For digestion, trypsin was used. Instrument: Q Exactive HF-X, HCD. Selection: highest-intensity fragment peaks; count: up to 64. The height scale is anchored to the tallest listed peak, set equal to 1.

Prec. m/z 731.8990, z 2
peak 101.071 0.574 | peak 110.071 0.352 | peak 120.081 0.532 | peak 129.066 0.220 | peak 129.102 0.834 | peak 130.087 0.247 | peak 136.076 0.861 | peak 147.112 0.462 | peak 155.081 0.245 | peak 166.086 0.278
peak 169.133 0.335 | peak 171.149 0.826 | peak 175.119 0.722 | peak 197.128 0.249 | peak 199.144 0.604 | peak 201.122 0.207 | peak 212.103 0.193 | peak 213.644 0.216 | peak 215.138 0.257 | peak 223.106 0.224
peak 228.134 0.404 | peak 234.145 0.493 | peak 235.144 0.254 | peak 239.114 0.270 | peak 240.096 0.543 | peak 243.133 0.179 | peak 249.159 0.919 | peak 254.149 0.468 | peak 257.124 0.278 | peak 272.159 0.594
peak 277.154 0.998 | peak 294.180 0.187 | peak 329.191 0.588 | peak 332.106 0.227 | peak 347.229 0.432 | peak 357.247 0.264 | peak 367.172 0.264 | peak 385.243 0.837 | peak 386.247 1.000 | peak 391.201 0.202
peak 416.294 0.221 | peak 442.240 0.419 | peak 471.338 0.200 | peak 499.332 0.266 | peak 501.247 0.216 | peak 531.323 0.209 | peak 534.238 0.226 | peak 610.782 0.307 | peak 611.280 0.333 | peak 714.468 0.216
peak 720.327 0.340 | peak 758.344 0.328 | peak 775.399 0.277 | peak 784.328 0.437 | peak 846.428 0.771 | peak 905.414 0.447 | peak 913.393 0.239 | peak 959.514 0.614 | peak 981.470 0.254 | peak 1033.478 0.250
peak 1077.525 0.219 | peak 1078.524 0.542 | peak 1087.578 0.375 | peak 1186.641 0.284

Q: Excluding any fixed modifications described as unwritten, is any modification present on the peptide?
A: No modifications to list.

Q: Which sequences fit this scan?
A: IYVQLAEDDKIR
Confidence: almost certain, 99%

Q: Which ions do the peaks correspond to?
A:
- y1, 175.119
- y3, 416.294
- y4, 531.323
- y6, 775.399
- y7, 846.428
- y8, 959.514
- y9, 1087.578
- y10, 1186.641
- b2, 277.154
- a2, 249.159
- imm(Q), 101.071
- imm(Y), 136.076

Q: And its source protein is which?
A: Transcription factor A, mitochondrial (TFAM, F6QBQ9, Callithrix jacchus), residues 199 to 210.

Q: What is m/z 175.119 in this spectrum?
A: The identity of the m/z 175.119 peak is y1: the last residue (R), charge 1+.